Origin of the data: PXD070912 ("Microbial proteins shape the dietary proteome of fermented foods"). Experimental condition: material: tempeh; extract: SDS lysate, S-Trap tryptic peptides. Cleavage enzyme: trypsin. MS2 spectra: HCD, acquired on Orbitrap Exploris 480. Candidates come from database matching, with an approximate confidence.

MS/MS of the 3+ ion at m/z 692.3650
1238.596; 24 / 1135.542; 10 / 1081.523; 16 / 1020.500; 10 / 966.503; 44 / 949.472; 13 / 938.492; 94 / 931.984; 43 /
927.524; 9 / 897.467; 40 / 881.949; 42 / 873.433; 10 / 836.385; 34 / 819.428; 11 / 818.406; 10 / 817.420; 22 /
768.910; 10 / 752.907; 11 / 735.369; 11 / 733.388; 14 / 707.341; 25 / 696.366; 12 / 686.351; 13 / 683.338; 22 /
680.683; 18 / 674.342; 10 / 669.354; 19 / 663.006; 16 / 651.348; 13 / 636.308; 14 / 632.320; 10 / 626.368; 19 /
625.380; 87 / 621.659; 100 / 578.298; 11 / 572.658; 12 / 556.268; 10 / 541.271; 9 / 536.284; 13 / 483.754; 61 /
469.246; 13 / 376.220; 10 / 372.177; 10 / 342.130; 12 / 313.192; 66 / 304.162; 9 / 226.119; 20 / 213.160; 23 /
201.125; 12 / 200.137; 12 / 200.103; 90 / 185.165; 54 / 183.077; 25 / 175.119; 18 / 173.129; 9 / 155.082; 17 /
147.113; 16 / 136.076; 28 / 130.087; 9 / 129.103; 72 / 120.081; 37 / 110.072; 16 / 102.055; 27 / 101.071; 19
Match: AQLEELKKDALEAMETQK
How sure: 0.99
Runners-up: none
Modifications: none
Theoretical neutral mass: 2074.0616 Da
Bond coverage: 14 of 17
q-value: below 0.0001
Precursor neutral mass: 2074.073 Da
Order not fixed by the main ion series: A1-Q2, M14-E15, T16-Q17
Fragment assignments:
1238.596; 24 [?] / 1135.542; 10 [y10] / 1081.523; 16 [?] / 1020.500; 10 [y9] / 966.503; 44 [?] / 949.472; 13 [y8] / 938.492; 94 [y16++] / 931.984; 43 [?] /
927.524; 9 [?] / 897.467; 40 [?] / 881.949; 42 [y15++] / 873.433; 10 [y15-NH3++] / 836.385; 34 [y7] / 819.428; 11 [?] / 818.406; 10 [?] / 817.420; 22 [y14++] /
768.910; 10 [?] / 752.907; 11 [y13++] / 735.369; 11 [?] / 733.388; 14 [?] / 707.341; 25 [y6] / 696.366; 12 [y12++] / 686.351; 13 [precursor-H2O+++] / 683.338; 22 [?] /
680.683; 18 [?] / 674.342; 10 [?] / 669.354; 19 [?] / 663.006; 16 [?] / 651.348; 13 [?] / 636.308; 14 [y5] / 632.320; 10 [y11++] / 626.368; 19 [?] /
625.380; 87 [?] / 621.659; 100 [?] / 578.298; 11 [?] / 572.658; 12 [?] / 556.268; 10 [?] / 541.271; 9 [?] / 536.284; 13 [?] / 483.754; 61 [?] /
469.246; 13 [?] / 376.220; 10 [y3] / 372.177; 10 [int. LEE] / 342.130; 12 [?] / 313.192; 66 [b3] / 304.162; 9 [?] / 226.119; 20 [?] / 213.160; 23 [?] /
201.125; 12 [?] / 200.137; 12 [?] / 200.103; 90 [b2] / 185.165; 54 [?] / 183.077; 25 [b2-NH3] / 175.119; 18 [?] / 173.129; 9 [?] / 155.082; 17 [?] /
147.113; 16 [y1] / 136.076; 28 [?] / 130.087; 9 [y1-NH3] / 129.103; 72 [y1-H2O] / 120.081; 37 [?] / 110.072; 16 [?] / 102.055; 27 [imm E] / 101.071; 19 [imm Q]